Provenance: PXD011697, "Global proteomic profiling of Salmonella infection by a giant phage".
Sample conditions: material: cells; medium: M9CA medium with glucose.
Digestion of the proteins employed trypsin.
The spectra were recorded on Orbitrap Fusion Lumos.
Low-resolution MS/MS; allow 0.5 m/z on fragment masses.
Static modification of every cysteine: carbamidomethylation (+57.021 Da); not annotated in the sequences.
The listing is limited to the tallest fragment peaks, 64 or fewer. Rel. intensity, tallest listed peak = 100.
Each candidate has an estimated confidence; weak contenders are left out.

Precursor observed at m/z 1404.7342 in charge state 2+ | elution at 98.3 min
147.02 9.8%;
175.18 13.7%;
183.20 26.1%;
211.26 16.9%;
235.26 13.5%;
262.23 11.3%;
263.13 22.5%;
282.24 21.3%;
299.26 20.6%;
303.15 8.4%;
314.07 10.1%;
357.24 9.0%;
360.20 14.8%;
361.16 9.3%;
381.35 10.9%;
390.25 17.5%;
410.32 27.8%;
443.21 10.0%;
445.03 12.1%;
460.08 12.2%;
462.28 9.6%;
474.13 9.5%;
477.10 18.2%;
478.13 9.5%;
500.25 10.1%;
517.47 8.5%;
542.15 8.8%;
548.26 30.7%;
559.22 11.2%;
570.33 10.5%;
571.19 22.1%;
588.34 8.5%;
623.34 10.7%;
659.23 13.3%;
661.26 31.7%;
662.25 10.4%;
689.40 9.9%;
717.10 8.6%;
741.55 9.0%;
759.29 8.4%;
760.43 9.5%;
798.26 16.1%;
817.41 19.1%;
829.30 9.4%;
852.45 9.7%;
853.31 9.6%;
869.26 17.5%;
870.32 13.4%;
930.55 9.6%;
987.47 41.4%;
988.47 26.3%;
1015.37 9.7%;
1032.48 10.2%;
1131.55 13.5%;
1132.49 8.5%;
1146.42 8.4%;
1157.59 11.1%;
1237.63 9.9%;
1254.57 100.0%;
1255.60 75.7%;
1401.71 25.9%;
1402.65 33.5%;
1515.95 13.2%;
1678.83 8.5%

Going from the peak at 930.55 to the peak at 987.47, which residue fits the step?
Measured gap 56.92 versus residue mass 57.02: a match to glycine (G).

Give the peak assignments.
m/z 1254.57: y(14)
m/z 1255.60: y(14) isotope
m/z 987.47: y(11)
m/z 661.26: y(7)
m/z 548.26: y(6)
m/z 988.47: y(11) isotope
m/z 1401.71: y(15)
m/z 263.13: b(2)
m/z 817.41: y(9)
m/z 477.10: y(5)
m/z 390.25: y(4)
m/z 360.20: b(3)
m/z 175.18: y(1)
m/z 235.26: a(2)
m/z 1131.55: b(10)
m/z 262.23: y(2)
m/z 1157.59: y(13)
m/z 662.25: y(7) isotope
m/z 1032.48: a(9)
m/z 1237.63: y(14)-NH3
m/z 930.55: y(10)
m/z 760.43: y(8)
m/z 1132.49: b(10) isotope

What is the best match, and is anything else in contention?
VYPIAQCNNAYIFPGIGLGVIASGASR
Match confidence: very high

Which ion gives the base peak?
For m/z 1254.57, the assignment is y(14): the last 14 residues (PGIGLGVIASGASR), charge 1+.

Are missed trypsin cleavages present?
Missed sites: 0.